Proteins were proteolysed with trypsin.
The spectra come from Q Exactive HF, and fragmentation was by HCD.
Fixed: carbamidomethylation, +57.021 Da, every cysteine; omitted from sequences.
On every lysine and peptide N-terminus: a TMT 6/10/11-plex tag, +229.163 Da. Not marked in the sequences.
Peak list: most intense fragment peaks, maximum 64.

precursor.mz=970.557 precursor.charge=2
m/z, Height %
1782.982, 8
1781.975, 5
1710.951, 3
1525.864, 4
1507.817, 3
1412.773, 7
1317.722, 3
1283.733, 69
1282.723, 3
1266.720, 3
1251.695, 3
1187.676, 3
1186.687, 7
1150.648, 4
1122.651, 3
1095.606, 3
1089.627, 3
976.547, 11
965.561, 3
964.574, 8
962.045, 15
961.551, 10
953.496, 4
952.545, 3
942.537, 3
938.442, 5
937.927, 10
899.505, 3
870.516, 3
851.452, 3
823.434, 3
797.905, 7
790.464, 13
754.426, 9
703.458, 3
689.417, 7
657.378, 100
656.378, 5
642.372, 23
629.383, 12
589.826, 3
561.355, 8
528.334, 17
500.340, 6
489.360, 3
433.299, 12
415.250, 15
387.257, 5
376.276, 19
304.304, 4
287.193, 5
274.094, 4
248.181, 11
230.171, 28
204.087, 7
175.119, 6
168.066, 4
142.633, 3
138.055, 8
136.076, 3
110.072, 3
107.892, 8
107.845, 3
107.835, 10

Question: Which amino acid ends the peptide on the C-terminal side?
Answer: K (lysine).

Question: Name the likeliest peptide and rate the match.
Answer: GQLEPPLWTQQGK
Conf.: very high

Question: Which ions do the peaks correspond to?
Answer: 230.171 whole tag, 287.193 b1, 376.276 y1, 387.257 a2, 415.250 b2, 433.299 y2, 500.340 a3, 528.334 b3, 561.355 y3, 629.383 a4, 642.372 y9++, 657.378 b4, 689.417 y4, 754.426 b5, 790.464 y5, 961.551 prec-H2O++, 962.045 prec-NH3++, 964.574 b7, 976.547 y6, 1089.627 y7, 1122.651 a8, 1150.648 b8, 1186.687 y8, 1251.695 b9, 1266.720 y9-NH3, 1283.733 y9, 1412.773 y10, 1507.817 b11, 1525.864 y11

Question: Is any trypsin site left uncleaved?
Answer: None present.

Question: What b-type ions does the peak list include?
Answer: b1, b2, b3, b4, b5, b7, b8, b9 and b11.

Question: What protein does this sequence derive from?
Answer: Small G protein signaling modulator 2 (Sgsm2, A0A0U1RS33), residues 375 to 387.

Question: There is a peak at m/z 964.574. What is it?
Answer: That peak, m/z 964.574, is b7: the first 7 residues (GQLEPPL), charge 1+.